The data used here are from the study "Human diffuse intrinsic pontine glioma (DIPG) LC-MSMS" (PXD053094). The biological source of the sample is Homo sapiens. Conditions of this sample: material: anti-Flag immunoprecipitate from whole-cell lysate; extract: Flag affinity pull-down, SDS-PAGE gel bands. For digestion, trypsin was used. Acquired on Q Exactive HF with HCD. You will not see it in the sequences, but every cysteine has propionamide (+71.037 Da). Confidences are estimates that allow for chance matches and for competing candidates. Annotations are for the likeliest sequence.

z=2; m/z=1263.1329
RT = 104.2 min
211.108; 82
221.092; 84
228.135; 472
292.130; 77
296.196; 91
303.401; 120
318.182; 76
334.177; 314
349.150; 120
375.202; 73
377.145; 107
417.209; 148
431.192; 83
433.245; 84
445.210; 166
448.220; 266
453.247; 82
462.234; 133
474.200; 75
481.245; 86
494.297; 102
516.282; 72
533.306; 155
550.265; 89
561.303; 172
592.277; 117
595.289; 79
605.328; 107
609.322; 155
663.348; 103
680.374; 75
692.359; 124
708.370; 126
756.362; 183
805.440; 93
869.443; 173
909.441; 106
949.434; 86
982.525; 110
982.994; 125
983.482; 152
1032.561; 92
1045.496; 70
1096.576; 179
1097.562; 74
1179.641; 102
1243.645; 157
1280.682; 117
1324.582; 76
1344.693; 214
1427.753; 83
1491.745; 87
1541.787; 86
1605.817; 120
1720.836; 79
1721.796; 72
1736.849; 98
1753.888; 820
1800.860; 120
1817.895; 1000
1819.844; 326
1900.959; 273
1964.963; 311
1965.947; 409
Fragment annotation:
| m/z | ion |
|---|---|
| 494.297 | y4 |
| 609.322 | y5 +D |
| 756.362 | y6 +M[+15.9949] |
| 869.443 | y7 +L |
| 982.525 | y8 +L |
| 1096.576 | y9 +N |
| 1243.645 | y10 +F |
| 1344.693 | y11 +T |
| 1491.745 | y12 +F |
| 1605.817 | y13 +N |
| 1720.836 | y14 +D |
| 1817.895 | y15 +P |
| 909.441 | y15++ |
| 1964.963 | y16 +F |
| 982.994 | y16++ |
| 228.135 | b2 +VQ |
| 448.220 | b4 +YG |
| 561.303 | b5 +I |
| 708.370 | b6 +F |
| 692.359 | y6-CH4SO |
| 1179.641 | y10-CH4SO |
| 1427.753 | y12-CH4SO |
| 1753.888 | y15-CH4SO |
| 1800.860 | y15-NH3 |
| 1900.959 | y16-CH4SO |
| 211.108 | b2-NH3 |
| 431.192 | b4-NH3 |
| 533.306 | a5 |
| 680.374 | a6 |
| 221.092 | int. YG |
| 292.130 | int. QY |
| 318.182 | int. GIF |
| 334.177 | int. YGI |
| 349.150 | int. QYG |
| 375.202 | int. FNL |
| 377.145 | int. DNF |
| 462.234 | int. QYGI |
| 474.200 | int. FPDN |
| 481.245 | int. YGIF |
Proposed sequence: VQYGIFPDNFTFNLLM[+15.9949]DSFIK
Probability: 0.99
Not ruled out: nothing close
Calculated monoisotopic mass: 2524.2348 Da | Precursor mass error: +6.5 ppm | Bond coverage: 15 of 20 | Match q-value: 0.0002 | From protein: Small ribosomal subunit protein mS27 (MRPS27, Q92552) | Protein's organism: Homo sapiens | Precursor neutral mass: 2524.251 Da | Order taken from the database: V1-Q2, Y3-G4, S18-K21